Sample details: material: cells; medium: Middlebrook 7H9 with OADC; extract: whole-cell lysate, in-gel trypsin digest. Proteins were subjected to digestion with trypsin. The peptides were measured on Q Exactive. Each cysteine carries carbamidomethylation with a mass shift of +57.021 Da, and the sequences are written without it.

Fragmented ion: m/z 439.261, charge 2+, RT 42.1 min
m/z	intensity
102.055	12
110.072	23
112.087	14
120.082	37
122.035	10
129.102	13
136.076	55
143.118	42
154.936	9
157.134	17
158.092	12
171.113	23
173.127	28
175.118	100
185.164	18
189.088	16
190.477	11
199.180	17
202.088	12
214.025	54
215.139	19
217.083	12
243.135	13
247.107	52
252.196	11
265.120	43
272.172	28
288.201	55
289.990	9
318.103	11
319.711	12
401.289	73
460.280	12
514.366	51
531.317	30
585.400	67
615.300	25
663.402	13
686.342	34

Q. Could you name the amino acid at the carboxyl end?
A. R (arginine).

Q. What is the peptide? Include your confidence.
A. EYALLLR (secure)

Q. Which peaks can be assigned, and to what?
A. 102.055 -> a1; 112.087 -> immonium R-NH3; 136.076 -> immonium Y; 158.092 -> y1-NH3; 175.118 -> y1; 265.120 -> a2; 288.201 -> y2; 401.289 -> y3; 514.366 -> y4; 585.400 -> y5